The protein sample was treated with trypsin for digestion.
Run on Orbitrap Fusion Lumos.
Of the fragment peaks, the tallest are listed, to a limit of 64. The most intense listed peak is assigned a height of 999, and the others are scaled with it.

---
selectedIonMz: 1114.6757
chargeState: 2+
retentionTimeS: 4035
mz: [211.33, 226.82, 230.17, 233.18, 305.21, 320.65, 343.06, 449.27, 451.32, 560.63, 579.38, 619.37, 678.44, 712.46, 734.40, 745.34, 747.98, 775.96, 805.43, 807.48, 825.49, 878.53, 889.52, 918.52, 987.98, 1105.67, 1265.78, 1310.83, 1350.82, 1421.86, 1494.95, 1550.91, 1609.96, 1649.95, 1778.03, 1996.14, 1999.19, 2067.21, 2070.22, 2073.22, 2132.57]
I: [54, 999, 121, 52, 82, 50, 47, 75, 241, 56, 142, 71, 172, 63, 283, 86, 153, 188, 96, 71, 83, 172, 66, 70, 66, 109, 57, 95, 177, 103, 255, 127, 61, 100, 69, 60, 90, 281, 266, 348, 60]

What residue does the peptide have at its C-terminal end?
Lysine, symbol K.

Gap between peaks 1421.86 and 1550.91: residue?
A difference of 129.05 is observed; it matches glutamate (E), residue mass 129.04.

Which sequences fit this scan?
(+304.21)-GSGIDALK(+304.21)AEVQK(+304.21)
Confidence: 0.99

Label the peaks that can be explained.
* 734.40 = b_5
* 1494.95 = y_8
* 451.32 = y_1
* 775.96 = b_10²⁺
* 1350.82 = b_8
* 878.53 = y_5
* 678.44 = y_3
* 747.98 = y_8²⁺
* 579.38 = y_2
* 1550.91 = b_10
* 1105.67 = p-H2O²⁺
* 1421.86 = b_9
* 1649.95 = b_11
* 805.43 = b_6
* 1310.83 = y_6
* 825.49 = b_11²⁺
* 305.21 = tag ion
* 449.27 = b_2
* 807.48 = y_4
* 619.37 = b_4
* 918.52 = b_7
* 1778.03 = b_12
* 889.52 = b_12²⁺
* 712.46 = y_7²⁺
* 1609.96 = y_9

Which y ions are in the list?
y1, y2, y3, y4, y5, y6, y7, y8 and y9.

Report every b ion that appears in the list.
b2, b4, b5, b6, b7, b8, b9, b10, b11 and b12.